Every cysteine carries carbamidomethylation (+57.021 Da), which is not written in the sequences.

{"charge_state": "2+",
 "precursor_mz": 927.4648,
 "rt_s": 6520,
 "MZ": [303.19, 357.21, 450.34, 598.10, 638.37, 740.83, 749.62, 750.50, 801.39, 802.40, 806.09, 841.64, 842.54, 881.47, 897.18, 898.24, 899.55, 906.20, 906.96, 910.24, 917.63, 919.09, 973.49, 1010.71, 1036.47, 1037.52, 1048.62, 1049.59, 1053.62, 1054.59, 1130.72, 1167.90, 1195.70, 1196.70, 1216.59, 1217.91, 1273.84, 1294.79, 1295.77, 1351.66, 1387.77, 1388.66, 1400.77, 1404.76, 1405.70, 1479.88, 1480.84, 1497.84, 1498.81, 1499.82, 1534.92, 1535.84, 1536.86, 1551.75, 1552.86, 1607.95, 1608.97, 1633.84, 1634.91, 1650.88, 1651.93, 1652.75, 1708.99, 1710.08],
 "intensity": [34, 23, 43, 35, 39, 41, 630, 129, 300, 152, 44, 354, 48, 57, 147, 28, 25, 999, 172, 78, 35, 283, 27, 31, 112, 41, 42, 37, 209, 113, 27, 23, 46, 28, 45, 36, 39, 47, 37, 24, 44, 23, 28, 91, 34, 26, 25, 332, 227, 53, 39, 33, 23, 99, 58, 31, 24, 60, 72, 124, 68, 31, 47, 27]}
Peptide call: [+43.0058]-EALPGTIRGDYGMFVGK
Estimated probability: 0.90
Modifications: carbamylation on the N-terminus; Calculated monoisotopic mass: 1852.9142 Da; Error: +0.5 ppm; Share of listed intensity explained: 57%; Backbone bonds with an ion: 10 of 16; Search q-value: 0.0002; Organism: Bacillus subtilis; Stretches of unproven order: G5-R8, G9-D10, G12-M13, G16-K17
Marked peaks: y_3 (303.19) | y_4 (450.34) | y_6 (638.37) | y_7 (801.39) | y_9 (973.49) | y_13 (1400.77) | y_14 (1497.84) | y_14++ (749.62) | y_15++ (806.09) | y_16++ (841.64) | b_3 (357.21) | b_8 (881.47) | b_10 (1053.62) | b_11 (1216.59) | b_13 (1404.76) | b_14 (1551.75) | b_15 (1650.88) | y_8-NH3 (899.55) | y_14-H2O (1479.88) | b_10-NH3 (1036.47) | b_13-NH3 (1387.77) | b_14-NH3 (1534.92) | b_15-NH3 (1633.84) | y_7 isotope (802.40) | b_10-NH3 isotope (1037.52) | b_10 isotope (1054.59) | b_13-NH3 isotope (1388.66) | b_13 isotope (1405.70) | y_14 isotope (1498.81) | b_14-NH3 isotope (1535.84) | b_14 isotope (1552.86) | b_15-NH3 isotope (1634.91) | b_15 isotope (1651.93)

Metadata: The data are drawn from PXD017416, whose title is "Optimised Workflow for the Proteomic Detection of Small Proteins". Sample from Bacillus subtilis subsp. subtilis str. 168. The sample: strain: 168 trp+; material: cells; extract: Lys-C digest; method: LTQ Orbitrap Elite, CID. Fragmented using CID. Fragment masses are of low resolution, good to about 0.5 m/z.